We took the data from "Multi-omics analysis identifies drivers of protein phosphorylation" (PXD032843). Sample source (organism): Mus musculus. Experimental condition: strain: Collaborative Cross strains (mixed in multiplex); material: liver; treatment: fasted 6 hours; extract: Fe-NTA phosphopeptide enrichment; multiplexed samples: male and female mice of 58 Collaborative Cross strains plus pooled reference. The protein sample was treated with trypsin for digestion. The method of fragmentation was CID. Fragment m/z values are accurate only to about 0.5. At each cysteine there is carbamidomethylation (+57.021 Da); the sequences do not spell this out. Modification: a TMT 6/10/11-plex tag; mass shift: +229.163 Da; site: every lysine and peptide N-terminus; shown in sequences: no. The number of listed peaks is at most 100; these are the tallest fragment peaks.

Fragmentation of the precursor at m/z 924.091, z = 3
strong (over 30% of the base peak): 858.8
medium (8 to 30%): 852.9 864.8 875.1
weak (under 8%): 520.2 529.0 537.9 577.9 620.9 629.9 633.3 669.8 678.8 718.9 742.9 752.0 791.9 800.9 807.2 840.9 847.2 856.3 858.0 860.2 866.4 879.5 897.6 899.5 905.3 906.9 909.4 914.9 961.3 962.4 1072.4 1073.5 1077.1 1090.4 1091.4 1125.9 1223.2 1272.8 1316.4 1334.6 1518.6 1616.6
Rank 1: KRS(ph)EDS(ph)DEDEPCAISGK
Reliability: 99%
Mods: phosphorylation on S3 and phosphorylation on S6; Elemental formula: C99[13C]12H185N26[15N]3O46P2S; Calculated monoisotopic mass: 2769.2538 Da; Cleavages seen: 7 of 16; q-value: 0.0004; Protein's organism: Mus musculus; Neutral mass: 2769.251 Da; Stretches of unproven order: K1-E4, S6-D7, E8-D9, C12-I14, S15-K17
Fragment ions: 520.2 is y3+ | 529.0 is b5-H3PO4++ | 577.9 is b5++ | 669.8 is b7-H3PO4++ | 791.9 is b9-H3PO4++ | 840.9 is b9++ | 856.3 is b10-H3PO4++ | 864.8 is y6+ | 866.4 is y13++ | 961.3 is y7+ | 962.4 is y7+ M+1 | 1072.4 is y8-H2O+ | 1073.5 is y8-H2O+ M+1 | 1077.1 is b14-H3PO4++ | 1090.4 is y8+ | 1091.4 is y8+ M+1 | 1334.6 is y10+ | 1518.6 is y12-H3PO4+ | 1616.6 is y12+